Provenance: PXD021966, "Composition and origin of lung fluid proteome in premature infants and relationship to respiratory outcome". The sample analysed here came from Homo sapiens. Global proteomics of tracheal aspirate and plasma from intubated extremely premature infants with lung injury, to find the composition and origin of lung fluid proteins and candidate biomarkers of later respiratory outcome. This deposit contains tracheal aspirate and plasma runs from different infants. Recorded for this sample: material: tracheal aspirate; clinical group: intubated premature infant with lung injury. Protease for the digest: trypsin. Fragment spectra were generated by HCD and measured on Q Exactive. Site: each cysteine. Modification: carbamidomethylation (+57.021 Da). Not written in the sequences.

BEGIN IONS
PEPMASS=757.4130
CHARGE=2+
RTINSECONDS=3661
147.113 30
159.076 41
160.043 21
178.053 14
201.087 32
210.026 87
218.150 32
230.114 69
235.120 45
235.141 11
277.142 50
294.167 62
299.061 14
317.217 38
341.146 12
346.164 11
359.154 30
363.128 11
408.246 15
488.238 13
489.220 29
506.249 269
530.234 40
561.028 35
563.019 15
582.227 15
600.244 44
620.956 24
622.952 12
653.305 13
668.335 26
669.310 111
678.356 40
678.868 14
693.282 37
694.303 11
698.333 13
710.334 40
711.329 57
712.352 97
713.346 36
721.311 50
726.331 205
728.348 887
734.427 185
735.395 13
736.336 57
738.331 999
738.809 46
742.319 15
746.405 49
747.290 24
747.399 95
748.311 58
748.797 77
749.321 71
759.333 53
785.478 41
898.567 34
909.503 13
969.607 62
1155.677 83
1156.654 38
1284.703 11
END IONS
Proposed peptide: SAAEN[+0.9840]AALQQLVVAK, 90%
Formula: C65H112N18O23 | Monoisotopic mass: 1512.8148 Da | Error: -2.2 ppm | Explained intensity: 11% | Protein: Pulmonary surfactant-associated protein D (SFTPD, P35247) | Position in protein: 293-307 | Taxon: Homo sapiens | Measured neutral mass: 1512.811 Da | Order not shown by the fragments: S1-A2, N5-A6, Q9-V12
Peak annotations:
147.11  y1+
218.15  y2+
317.22  y3+
785.48  y7+
898.57  y8+
969.61  y9+
1155.68  y11+
1284.70  y12+
159.08  b2+
230.11  b3+
359.15  b4+
341.15  b4-H2O+
711.33  b8-H2O+